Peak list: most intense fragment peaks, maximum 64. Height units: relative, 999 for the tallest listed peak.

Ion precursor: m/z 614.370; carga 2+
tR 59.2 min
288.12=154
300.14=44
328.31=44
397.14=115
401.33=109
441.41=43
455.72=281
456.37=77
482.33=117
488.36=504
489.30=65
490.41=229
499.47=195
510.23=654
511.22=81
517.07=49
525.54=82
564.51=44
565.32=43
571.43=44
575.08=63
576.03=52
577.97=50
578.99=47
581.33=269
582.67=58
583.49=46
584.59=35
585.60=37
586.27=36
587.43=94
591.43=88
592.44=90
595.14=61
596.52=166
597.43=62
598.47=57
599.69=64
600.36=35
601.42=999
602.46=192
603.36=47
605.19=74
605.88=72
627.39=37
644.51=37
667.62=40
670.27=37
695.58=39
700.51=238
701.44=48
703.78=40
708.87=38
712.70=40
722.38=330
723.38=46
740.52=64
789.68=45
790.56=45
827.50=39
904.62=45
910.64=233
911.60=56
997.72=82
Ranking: {"ETSPLVLSLLR": "very strong"}
Modified residues: none | Calculated mass: 1226.7234 Da | Matched intensity: 61% | Protein: Uncharacterized protein (Tb07.10C21.370, Q582H8) | Taxon: Trypanosoma brucei | Precursor neutral mass: 1226.725 Da | Residues whose order the peaks leave open: E1-T2, P4-L5, L10-R11
Fragment ions:
288.12=154 y2
300.14=44 b3-H2O
328.31=44 ?
397.14=115 b4-H2O
401.33=109 y3
441.41=43 ?
455.72=281 ?
456.37=77 ?
482.33=117 ?
488.36=504 y4
489.30=65 y4 isotope
490.41=229 y9-H2O++
499.47=195 y9++
510.23=654 b5-H2O
511.22=81 b5-H2O isotope
517.07=49 ?
525.54=82 ?
564.51=44 ?
565.32=43 ?
571.43=44 ?
575.08=63 ?
576.03=52 ?
577.97=50 ?
578.99=47 ?
581.33=269 ?
582.67=58 ?
583.49=46 ?
584.59=35 ?
585.60=37 ?
586.27=36 ?
587.43=94 ?
591.43=88 ?
592.44=90 ?
595.14=61 ?
596.52=166 ?
597.43=62 ?
598.47=57 ?
599.69=64 ?
600.36=35 ?
601.42=999 y5
602.46=192 y5 isotope
603.36=47 ?
605.19=74 ?
605.88=72 ?
627.39=37 b6
644.51=37 ?
667.62=40 ?
670.27=37 ?
695.58=39 ?
700.51=238 y6
701.44=48 y6 isotope
703.78=40 ?
708.87=38 ?
712.70=40 ?
722.38=330 b7-H2O
723.38=46 b7-H2O isotope
740.52=64 b7
789.68=45 ?
790.56=45 ?
827.50=39 b8
904.62=45 ?
910.64=233 y8
911.60=56 y8 isotope
997.72=82 y9

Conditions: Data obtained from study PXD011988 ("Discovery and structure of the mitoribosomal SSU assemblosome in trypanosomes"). Sample species: Trypanosoma brucei brucei TREU927. Affinity-purified small subunit assembly intermediate of the Trypanosoma brucei mitochondrial ribosome was analysed by LC-MS/MS to inventory mitoribosomal proteins and maturation factors. The inventory supported a cryo-EM structure. No comparison groups are designed. Reduction (TCEP), alkylation (iodoacetamide), Lys-C and trypsin digestion, Sep-Pak tC18 cleanup; LC-MS/MS on LTQ Orbitrap Elite, 120,000 resolution MS1, ion trap fragmentation. The proteins had been digested by trypsin. Mass spectrometer used: LTQ Orbitrap Elite. Fragment masses are of low resolution, good to about 0.5 m/z.